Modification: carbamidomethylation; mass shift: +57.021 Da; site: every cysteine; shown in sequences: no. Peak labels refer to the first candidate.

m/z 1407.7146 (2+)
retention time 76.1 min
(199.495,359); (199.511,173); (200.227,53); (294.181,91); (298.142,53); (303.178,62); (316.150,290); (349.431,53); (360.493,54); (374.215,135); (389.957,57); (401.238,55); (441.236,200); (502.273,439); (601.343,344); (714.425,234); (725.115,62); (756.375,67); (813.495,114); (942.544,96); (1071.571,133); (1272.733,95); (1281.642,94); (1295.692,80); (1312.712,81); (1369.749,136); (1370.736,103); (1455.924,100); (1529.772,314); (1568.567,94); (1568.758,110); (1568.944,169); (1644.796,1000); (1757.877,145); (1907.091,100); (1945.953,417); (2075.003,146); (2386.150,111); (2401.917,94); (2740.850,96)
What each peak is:
303.178	y2 +QR
374.215	y3 +A
502.273	y4 +Q
601.343	y5 +V
714.425	y6 +I
813.495	y7 +V
942.544	y8 +E
1071.571	y9 +E
1312.712	y11 +QI
1369.749	y12 +G
1529.772	y13 +C
1644.796	y14 +D
1757.877	y15 +I
1945.953	y17 +ST
2075.003	y18 +E
2386.150	y21 +PTL
316.150	b3 +ISD
1295.692	y11-NH3
756.375	y13-H2O^2
298.142	b3-H2O
441.236	internal-PTLE
Candidate: ISDIPTLESTIDCGQIEEVIVQAQR (very high)
Modified residues: only the fixed ones; Monoisotopic mass: 2813.4117 Da; Precursor mass error: +1.1 ppm; Share of listed intensity explained: 70%; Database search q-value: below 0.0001; Protein match: Putative f1 (G4V672); Residues: 61-85; Taxon: Schistosoma mansoni; Measured neutral mass: 2813.415 Da; Residues whose order the peaks leave open: I1-D3, P5-L7, S9-T10, Q15-I16, Q24-R25

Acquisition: Species of origin: Schistosoma mansoni. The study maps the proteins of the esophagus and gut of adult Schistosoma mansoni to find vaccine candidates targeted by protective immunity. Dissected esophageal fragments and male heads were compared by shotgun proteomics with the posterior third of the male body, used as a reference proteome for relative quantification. Sample details: material: esophageal fragment; time: adult, 45 days after mouse infection. The protease used was trypsin.